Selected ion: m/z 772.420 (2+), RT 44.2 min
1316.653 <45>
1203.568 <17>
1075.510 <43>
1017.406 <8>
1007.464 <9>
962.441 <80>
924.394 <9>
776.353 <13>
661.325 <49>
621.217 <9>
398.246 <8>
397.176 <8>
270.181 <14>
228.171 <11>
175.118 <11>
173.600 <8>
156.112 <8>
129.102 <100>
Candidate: VKLQIWDTAGQER
Estimated probability: 90%
Modified residues: none | Chemical formula: C68H110N20O21 | Intensity explained: 60% | Bond coverage: 7 of 12 | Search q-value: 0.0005
Peaks accounted for: 175.118 y1 | 228.171 b2 | 661.325 y6 | 776.353 y7 | 962.441 y8 | 1075.510 y9 | 1203.568 y10 | 1316.653 y11

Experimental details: Sampled organism(s): Homo sapiens. Sample conditions: run type: fraction series; material: kidney cortex biopsy, pooled; fraction: gel slice 20. Enzyme: trypsin. Data acquired on Q Exactive HF.